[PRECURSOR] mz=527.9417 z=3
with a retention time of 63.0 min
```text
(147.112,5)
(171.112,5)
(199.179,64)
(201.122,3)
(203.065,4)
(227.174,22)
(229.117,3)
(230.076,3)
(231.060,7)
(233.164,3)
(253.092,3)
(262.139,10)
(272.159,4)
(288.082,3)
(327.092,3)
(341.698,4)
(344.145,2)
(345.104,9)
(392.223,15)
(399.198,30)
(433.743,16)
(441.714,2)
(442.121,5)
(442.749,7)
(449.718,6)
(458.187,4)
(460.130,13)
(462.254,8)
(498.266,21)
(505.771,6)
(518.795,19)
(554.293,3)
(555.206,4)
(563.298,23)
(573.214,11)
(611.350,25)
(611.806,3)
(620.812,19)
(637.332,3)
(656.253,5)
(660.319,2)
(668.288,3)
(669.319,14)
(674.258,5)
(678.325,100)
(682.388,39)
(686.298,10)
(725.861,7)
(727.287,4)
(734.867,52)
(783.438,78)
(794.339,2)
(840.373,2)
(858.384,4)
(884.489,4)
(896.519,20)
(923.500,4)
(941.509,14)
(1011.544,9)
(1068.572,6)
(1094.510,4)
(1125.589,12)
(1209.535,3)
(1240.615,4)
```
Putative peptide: ILDDGGDLTALVHDK, high, 99%
Mods: none | Formula: C68H112N18O25 | Intensity explained: 79% | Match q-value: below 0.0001 | Observed mass: 1580.803 Da | Peptide ends: one end was not made by the enzyme | Order taken from the database: none
Marked peaks: 147.112 -> y1, 262.139 -> y2, 399.198 -> y3, 498.266 -> y4, 611.350 -> y5, 682.388 -> y6, 341.698 -> y6++, 783.438 -> y7, 392.223 -> y7++, 896.519 -> y8, 1011.544 -> y9, 1068.572 -> y10, 1125.589 -> y11, 563.298 -> y11++, 1240.615 -> y12, 620.812 -> y12++, 678.325 -> y13++, 734.867 -> y14++, 227.174 -> b2, 686.298 -> b7, 554.293 -> y11-H2O++, 611.806 -> y12-H2O++, 669.319 -> y13-H2O++, 725.861 -> y14-H2O++, 668.288 -> b7-H2O, 199.179 -> a2, 201.122 -> LD-CO internal, 203.065 -> DD-CO internal, 229.117 -> LD internal, 230.076 -> DGG internal, 231.060 -> DD internal, 253.092 -> HD internal, 288.082 -> DDG internal, 344.145 -> LDD internal, 345.104 -> DDGG internal

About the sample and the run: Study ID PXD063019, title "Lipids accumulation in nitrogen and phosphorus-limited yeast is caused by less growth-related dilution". Species listed for the study: Yarrowia lipolytica and Rhodotorula toruloides. Recorded for this sample: strain: IFO0880; material: cells; method: label-free data-dependent acquisition, Orbitrap Fusion Lumos. For digestion, trypsin was used. Precursor fragmentation: HCD.